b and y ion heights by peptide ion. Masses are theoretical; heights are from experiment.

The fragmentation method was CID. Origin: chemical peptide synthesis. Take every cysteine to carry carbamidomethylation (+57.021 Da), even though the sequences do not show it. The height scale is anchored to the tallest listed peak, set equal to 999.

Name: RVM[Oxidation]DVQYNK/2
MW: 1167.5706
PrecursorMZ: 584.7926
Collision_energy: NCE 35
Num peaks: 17
259.623 26 b4++
261.156 223 y2
309.157 13 b5++
403.212 53 b3
424.219 302 y3
454.718 66 b7++
506.742 92 y8++
511.740 118 b8++
518.239 999 b4
617.308 237 b5
651.346 776 y5
745.366 749 b6
766.373 26 y6
908.429 447 b7
913.408 13 y7
1012.477 39 y8
1022.472 263 b8

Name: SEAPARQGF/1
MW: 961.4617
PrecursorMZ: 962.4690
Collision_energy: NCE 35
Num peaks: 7
507.267 40 y4
578.305 20 y5
612.310 110 b6
675.357 90 y6
740.369 30 b7
746.394 999 y7
797.390 50 b8

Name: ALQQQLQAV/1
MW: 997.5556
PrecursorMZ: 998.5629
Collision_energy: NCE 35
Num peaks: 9
313.187 10 b3
441.246 30 b4
558.325 30 y5
569.304 130 b5
682.388 340 b6
686.383 40 y6
810.447 390 b7
814.442 50 y7
881.484 999 b8

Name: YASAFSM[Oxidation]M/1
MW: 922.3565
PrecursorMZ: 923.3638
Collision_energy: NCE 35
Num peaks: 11
297.094 140 y2
322.140 30 b3
384.126 440 y3
393.177 60 b4
531.194 669 y4
540.245 599 b5
602.231 350 y5
627.277 290 b6
689.263 999 y6
760.300 40 y7
774.313 639 b7

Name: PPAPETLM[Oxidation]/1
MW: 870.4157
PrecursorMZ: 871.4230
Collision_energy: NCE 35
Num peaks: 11
266.150 40 b3
279.137 20 y2
363.203 20 b4
380.185 50 y3
492.245 360 b5
509.228 30 y4
593.293 150 b6
606.280 999 y5
677.317 320 y6
706.377 979 b7
774.370 190 y7

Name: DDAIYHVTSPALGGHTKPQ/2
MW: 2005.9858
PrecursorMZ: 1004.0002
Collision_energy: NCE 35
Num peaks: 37
302.098 30 b3
372.224 40 y3
415.182 50 b4
473.272 50 y4
550.256 20 b10++
578.246 40 b5
610.331 30 y5
667.352 40 y6
670.828 10 b13++
699.338 20 b14++
715.305 519 b6
724.374 140 y7
767.868 100 b15++
796.913 180 y15++
814.373 539 b7
818.392 160 b16++
837.458 70 y8
853.455 40 y16++
882.439 999 b17++
888.973 500 y17++
908.495 50 y9
915.421 200 b8
930.966 190 b18++
946.487 350 y18++
1005.548 20 y10
1092.580 250 y11
1170.543 60 b11
1193.627 539 y12
1283.627 130 b12
1292.696 240 y13
1340.648 40 b13
1397.670 40 b14
1429.755 140 y14
1534.729 80 b15
1592.818 60 y15
1635.776 30 b16
1763.871 130 b17

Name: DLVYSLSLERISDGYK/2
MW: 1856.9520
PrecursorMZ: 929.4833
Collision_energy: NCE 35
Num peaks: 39
310.176 30 y2
328.187 60 b3
367.198 350 y3
482.225 60 y4
484.246 20 y8++
491.250 20 b4
540.788 30 y9++
569.257 120 y5
578.282 20 b5
584.304 30 y10++
588.817 30 b10++
640.846 30 y11++
645.359 30 b11++
682.341 110 y6
684.362 130 y12++
688.875 20 b12++
691.366 20 b6
765.894 350 y13++
774.899 20 b14++
778.398 40 b7
815.428 260 y14++
838.442 240 y7
856.430 40 b15++
871.970 440 y15++
891.482 40 b8
967.484 130 y8
1020.525 20 b9
1080.568 130 y9
1167.600 390 y10
1176.626 140 b10
1280.684 100 y11
1289.710 160 b11
1367.717 230 y12
1376.742 170 b12
1491.769 999 b13
1530.780 170 y13
1548.790 140 b14
1629.848 20 y14
1711.854 220 b15

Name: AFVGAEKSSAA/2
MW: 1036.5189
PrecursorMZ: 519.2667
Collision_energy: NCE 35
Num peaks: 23
161.092 30 y2
219.113 350 b2
248.124 10 y3
318.181 250 b3
332.169 20 y7++
335.156 40 y4
375.203 100 b4
395.708 30 b8++
410.214 589 y9++
439.224 80 b9++
446.240 260 b5
463.251 220 y5
474.743 490 b10++
483.748 90 y10++
575.282 170 b6
592.294 300 y6
663.331 210 y7
703.377 60 b7
720.352 999 y8
790.409 70 b8
819.421 589 y9
877.441 170 b9
948.479 80 b10

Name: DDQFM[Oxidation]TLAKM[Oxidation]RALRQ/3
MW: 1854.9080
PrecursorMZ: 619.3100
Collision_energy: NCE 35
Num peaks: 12
231.061 83 b2
359.120 250 b3
459.769 83 y7++
495.287 250 y8++
506.188 166 b4
551.829 166 y9++
602.353 583 y10++
607.265 166 b10++
675.871 583 y11++
685.316 333 b11++
749.405 999 y12++
813.434 250 y13++

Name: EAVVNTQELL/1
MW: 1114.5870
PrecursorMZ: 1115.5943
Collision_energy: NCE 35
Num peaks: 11
399.224 11 b4
502.287 44 y4
513.267 11 b5
603.335 67 y5
614.314 55 b6
717.378 122 y6
742.373 122 b7
816.446 144 y7
871.416 333 b8
915.515 44 y8
984.500 999 b9

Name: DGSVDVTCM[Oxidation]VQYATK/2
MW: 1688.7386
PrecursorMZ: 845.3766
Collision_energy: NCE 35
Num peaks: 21
319.198 20 y3
359.156 70 b4
474.183 20 b5
482.261 70 y4
573.251 30 b6
610.320 50 y5
666.302 10 y11++
674.299 999 b7
709.388 20 y6
715.836 20 y12++
759.352 20 y13++
856.423 20 y7
1016.454 60 y8
1080.434 20 b10
1117.502 110 y9
1208.492 40 b11
1216.570 30 y10
1331.597 50 y11
1371.556 30 b12
1442.593 30 b13
1543.640 20 b14

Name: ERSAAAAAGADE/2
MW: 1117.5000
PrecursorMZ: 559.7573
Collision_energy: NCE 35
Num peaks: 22
263.087 673 y2
329.169 61 b7++
334.124 122 y3
364.688 20 b8++
373.183 82 b3
391.146 612 y4
393.199 143 b9++
428.717 306 b10++
444.220 265 b4
462.183 897 y5
486.231 999 b11++
515.257 428 b5
533.220 775 y6
586.294 632 b6
604.257 245 y7
657.331 979 b7
675.294 82 y8
728.369 999 b8
785.390 245 b9
833.364 41 y10
856.427 918 b10
971.454 224 b11